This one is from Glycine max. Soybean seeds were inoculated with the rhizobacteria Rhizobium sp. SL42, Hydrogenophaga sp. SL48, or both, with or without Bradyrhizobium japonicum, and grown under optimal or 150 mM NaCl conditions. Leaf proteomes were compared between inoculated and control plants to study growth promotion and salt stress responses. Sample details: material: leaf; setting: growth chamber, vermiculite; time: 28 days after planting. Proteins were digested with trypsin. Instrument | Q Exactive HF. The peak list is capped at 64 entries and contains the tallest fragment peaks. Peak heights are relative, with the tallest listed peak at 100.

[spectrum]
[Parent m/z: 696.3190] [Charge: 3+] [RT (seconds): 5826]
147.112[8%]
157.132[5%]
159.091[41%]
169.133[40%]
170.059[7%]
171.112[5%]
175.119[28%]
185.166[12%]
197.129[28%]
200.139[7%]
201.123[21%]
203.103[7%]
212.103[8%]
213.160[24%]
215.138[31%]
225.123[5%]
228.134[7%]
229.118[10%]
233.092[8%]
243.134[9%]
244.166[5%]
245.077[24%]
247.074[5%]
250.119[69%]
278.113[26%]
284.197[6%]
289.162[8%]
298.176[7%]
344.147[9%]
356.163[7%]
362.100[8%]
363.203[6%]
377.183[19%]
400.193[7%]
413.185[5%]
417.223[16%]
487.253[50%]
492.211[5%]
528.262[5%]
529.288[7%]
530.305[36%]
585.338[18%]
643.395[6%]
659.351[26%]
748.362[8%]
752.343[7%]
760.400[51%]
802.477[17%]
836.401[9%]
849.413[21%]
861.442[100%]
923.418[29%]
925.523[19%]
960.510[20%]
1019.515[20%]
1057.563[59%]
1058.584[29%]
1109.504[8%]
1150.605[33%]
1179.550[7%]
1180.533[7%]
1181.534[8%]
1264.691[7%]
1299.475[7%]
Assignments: 175.119 (y1+), 289.162 (y2+), 417.223 (y3+), 530.305 (y4+), 659.351 (y5+), 760.400 (y6+), 861.442 (y7+), 960.510 (y8+), 1057.563 (y9+), 529.288 (y9++), 278.113 (b2+), 377.183 (b3+), 492.211 (b4+), 400.193 (y3-NH3+), 250.119 (a2+), 169.133 (internal PV-CO), 197.129 (internal PV), 201.123 (internal VT), 203.103 (internal TT), 245.077 (internal DE), 247.074 (internal DM), 298.176 (internal PVT), 362.100 (internal DMD)
Best match: NYVDMDEYPVTTELQNR
Chance of being right: 99%
Elemental formula: C89H135N23O33S
Calculated mass: 2085.9313 Da
Precursor mass error: +1.8 ppm
Share of listed intensity explained: 53%
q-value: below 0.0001
Measured neutral mass: 2085.935 Da
Residues the ladder does not order: N1-Y2, M5-Y8
Likely co-fragmented peptide: ELMGLTGGFPGGEK (2+, m/z 696.85): 147.112 (y1+), 243.134 (b2+), 487.253 (y5+), 748.362 (y8+), 849.413 (y9+), 1019.515 (y11+)